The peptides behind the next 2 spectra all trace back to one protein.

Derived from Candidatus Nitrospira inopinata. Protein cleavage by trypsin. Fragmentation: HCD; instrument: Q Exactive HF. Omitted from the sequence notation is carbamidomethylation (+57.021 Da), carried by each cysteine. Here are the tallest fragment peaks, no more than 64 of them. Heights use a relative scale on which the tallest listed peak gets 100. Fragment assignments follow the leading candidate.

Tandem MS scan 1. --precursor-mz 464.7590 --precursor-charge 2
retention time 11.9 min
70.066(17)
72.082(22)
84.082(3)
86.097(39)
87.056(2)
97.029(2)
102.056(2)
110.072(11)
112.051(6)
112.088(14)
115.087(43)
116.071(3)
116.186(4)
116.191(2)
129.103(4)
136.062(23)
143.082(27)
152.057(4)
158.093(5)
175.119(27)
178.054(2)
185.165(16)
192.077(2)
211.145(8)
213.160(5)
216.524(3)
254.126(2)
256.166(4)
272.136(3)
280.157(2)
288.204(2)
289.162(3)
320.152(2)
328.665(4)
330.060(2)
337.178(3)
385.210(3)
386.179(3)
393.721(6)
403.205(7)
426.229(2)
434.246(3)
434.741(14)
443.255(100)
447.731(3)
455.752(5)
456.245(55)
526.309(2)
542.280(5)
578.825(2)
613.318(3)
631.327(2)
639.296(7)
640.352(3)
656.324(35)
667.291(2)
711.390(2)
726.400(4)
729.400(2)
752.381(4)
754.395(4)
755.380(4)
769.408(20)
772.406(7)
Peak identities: 456.25 [precursor-NH3^2+], 115.09 [a1], 86.10 [immonium L/I], 656.32 [y5-NH3], 143.08 [b1], 175.12 [y1], 72.08 [immonium V], 769.41 [y6-NH3], 112.09 [immonium R-NH3], 403.21 [y3], 393.72 [y6^2+], 542.28 [y4-NH3], 455.75 [precursor-H2O^2+], 158.09 [y1-NH3], 328.67 [y5-NH3^2+], 726.40 [a6], 754.40 [b6], 256.17 [b2], 386.18 [y3-NH3], 640.35 [b5], 272.14 [y2-NH3], 385.21 [y6-NH3^2+], 337.18 [y5^2+], 289.16 [y2], 526.31 [b4], 87.06 [immonium N], 280.16 [y4^2+]
Likeliest peptide: (carb)-VINRNNR, probable, 90%

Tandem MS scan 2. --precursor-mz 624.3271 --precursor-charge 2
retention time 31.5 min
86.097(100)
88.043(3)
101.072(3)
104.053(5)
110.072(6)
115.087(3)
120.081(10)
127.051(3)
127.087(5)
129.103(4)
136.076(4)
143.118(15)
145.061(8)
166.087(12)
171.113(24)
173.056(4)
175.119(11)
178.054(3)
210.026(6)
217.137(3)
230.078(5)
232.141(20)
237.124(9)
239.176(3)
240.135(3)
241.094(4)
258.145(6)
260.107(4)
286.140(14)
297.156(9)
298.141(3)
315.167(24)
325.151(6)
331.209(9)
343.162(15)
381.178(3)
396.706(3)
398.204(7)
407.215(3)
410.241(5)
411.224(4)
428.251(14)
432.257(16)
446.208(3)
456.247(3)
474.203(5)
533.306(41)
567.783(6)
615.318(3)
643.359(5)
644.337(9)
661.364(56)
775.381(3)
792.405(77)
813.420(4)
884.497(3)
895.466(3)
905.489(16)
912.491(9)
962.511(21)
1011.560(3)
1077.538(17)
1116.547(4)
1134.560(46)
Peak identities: 86.10 [immonium L/I], 792.41 [y7], 661.36 [y6], 1134.56 [y11], 533.31 [y5], 171.11 [b2], 315.17 [a4], 962.51 [y9], 232.14 [y2], 1077.54 [y10], 432.26 [y4], 905.49 [y8], 143.12 [a2], 343.16 [b4], 428.25 [a5], 286.14 [b3], 175.12 [y1], 644.34 [y6-NH3], 331.21 [y3], 145.06 [int(GN(deam)-CO)], 325.15 [b4-H2O], 567.78 [y11^2+], 258.15 [a3], 230.08 [int(GN(deam)G)], 643.36 [y6-H2O], 104.05 [immonium M], 173.06 [int(GN(deam))], 1116.55 [y11-H2O], 260.11 [int(MQ)], 101.07 [immonium Q], 396.71 [y7^2+], 775.38 [y7-NH3], 456.25 [b5], 615.32 [precursor-H2O^2+]
Likeliest peptide: IGN(deam)GLMQTTVGR, secure, 99%

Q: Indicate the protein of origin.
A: DNA-directed RNA polymerase subunit beta' (rpoC, A0A0S4KU45).

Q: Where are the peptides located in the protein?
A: VINRNNR (273-279), IGNGLMQTTVGR (553-564).

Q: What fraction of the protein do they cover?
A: 19 of the 1395 residues, or 1%.